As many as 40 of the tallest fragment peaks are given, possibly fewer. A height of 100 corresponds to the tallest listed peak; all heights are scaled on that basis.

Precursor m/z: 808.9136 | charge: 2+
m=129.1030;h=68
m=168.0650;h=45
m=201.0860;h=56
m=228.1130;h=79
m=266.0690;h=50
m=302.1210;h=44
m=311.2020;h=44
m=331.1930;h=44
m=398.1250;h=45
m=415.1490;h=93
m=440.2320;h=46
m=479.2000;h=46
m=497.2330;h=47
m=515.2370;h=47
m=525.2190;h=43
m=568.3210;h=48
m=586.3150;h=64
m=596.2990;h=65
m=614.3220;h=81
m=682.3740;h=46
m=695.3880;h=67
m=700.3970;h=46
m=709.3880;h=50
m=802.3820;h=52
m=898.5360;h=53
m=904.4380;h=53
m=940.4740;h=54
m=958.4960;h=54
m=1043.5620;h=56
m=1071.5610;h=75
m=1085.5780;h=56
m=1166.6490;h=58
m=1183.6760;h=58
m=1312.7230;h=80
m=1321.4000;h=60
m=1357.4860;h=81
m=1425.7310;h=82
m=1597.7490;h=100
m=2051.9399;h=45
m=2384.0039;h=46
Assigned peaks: 904.4380 = y(9); 515.2370 = b(5); 614.3220 = b(6) +V; 958.4960 = b(10); 1071.5610 = b(11) +L; 1312.7230 = b(13) +IQ; 415.1490 = y(4)-H2O; 1085.5780 = y(11)-NH3; 440.2320 = b(4)-H2O; 497.2330 = b(5)-H2O; 596.2990 = b(6)-H2O; 695.3880 = b(7)-H2O; 940.4740 = b(10)-H2O; 1166.6490 = b(12)-H2O; 586.3150 = a(6)
Proposed sequence: EEKAGVVSTGLIQNGD
Estimated probability: 0.90
Calculated monoisotopic mass: 1615.8053 Da
Explained intensity: 40%
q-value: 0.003
Order not fixed by the main ion series: E1-G5, S8-G10, I12-Q13, N14-D16

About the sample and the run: Biological source: Homo sapiens. The sample: run type: fraction series; strain: IHW09052; material: HLA-homozygous B lymphoblastoid cells; medium: RPMI with 15% fetal bovine serum and sodium pyruvate; extract: HLA-DQ-bound peptides (SPVL3 antibody affinity eluate); fraction: RP-HPLC fraction 18. Sample preparation did not include digestion with a protease. What were the spectra measured on? TripleTOF 5600.